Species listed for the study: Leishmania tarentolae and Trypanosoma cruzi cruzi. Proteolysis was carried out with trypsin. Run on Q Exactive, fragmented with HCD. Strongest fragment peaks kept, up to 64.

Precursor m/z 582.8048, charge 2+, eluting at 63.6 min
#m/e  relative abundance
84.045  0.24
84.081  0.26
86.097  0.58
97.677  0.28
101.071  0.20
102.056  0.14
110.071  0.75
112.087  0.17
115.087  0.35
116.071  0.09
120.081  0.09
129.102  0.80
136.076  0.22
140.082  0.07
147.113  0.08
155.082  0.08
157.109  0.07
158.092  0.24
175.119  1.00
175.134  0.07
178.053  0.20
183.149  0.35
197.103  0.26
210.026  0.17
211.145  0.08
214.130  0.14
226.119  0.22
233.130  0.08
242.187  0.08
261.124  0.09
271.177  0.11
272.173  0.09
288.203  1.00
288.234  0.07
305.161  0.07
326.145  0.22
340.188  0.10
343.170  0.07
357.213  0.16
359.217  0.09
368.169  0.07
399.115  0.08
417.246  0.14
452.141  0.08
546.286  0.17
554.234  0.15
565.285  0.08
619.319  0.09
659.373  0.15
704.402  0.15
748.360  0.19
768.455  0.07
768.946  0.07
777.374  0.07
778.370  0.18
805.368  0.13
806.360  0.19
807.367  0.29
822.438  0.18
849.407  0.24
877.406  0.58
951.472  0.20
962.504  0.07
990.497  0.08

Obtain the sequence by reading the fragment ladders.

The precursor, m/z 582.8048 with charge state 2+, has neutral mass 1163.595 Da.

The y-ion series, read from the C-terminus, with a start of 19.018 (water plus a proton):
y1 175.119: +156.101 = R
y2 288.203: +113.084 = L/I
y3 417.246: +129.043 = E
y4 546.286: +129.040 = E
y5 659.373: +113.087 = L/I
y6 822.438: +163.065 = Y
y7 951.472: +129.034 = E
Mass difference, last y ion to MH+: 213.13 = perhaps G + R, or N + V (order unknown)

b ladder (N-terminus first), start = proton (1.007):
b2 214.130: +213.123 = perhaps G + R, or N + V (order unknown)
b3 343.170: +129.040 = E
b5 619.319: +276.149 = perhaps L/I + Y (order unknown)
b6 748.360: +129.041 = E
b7 877.406: +129.046 = E
b8 990.497: +113.091 = L/I
Remaining mass between the last b ion and MH+ - H2O: 156.09 = R

Combined: {213.123}EYLEELR. These steps give only the mass of each gap. Mass does not tell L from I, so L stands for either.

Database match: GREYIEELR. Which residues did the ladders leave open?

Gap 213.123 -> GR (213.123)
Its calculated mass is 1163.593 Da, and the precursor gives 1163.595.

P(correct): 0.99
Interpreted peaks: 288.203 y2, 175.119 y1, 86.097 imm(L/I), 877.406 b7, 197.103 b2-NH3, 84.045 imm(E-H2O), 158.092 y1-NH3, 849.407 a7, 136.076 imm(Y), 326.145 b3-NH3, 951.472 y7, 748.360 b6, 822.438 y6, 112.087 imm(R-NH3), 546.286 y4, 659.373 y5, 214.130 b2, 102.056 imm(E), 417.246 y3, 271.177 y2-NH3, 619.319 b5, 990.497 b8, 157.109 y1-H2O, 343.170 b3